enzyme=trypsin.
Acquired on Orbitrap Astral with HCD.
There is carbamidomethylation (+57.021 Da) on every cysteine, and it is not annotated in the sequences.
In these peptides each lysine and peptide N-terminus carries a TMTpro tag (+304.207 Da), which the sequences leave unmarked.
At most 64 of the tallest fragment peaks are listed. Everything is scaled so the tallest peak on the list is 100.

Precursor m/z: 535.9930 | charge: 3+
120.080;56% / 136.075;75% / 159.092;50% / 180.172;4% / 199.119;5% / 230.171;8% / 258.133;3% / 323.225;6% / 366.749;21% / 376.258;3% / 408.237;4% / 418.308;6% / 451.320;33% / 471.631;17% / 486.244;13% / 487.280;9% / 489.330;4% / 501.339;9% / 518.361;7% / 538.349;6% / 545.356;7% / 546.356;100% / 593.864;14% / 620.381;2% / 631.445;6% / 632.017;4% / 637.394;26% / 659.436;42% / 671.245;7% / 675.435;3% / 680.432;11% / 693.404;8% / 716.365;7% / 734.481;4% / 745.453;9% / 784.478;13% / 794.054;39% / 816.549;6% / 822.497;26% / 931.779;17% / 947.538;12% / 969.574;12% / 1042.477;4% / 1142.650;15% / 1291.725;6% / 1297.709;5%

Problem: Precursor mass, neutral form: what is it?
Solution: Taking the proton mass 1.00728 off the m/z and then multiplying by 3 gives 1604.957 Da.

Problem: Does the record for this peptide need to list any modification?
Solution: Negative.

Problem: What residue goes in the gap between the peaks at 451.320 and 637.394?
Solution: That is a gap of 186.074, so it matches tryptophan (W) (residue mass 186.079).

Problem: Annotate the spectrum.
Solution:
- 451.320: y1
- 637.394: y2
- 784.478: y3
- 947.538: y4
- 546.356: b2
- 659.436: b3
- 822.497: b4
- 969.574: b5
- 620.381: y2-NH3
- 518.361: a2
- 631.445: a3
- 120.080: immonium F
- 136.075: immonium Y
- 159.092: immonium W

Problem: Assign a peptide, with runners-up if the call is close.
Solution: LQLYFWK
Match probability: 0.95

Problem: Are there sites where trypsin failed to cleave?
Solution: No site was missed.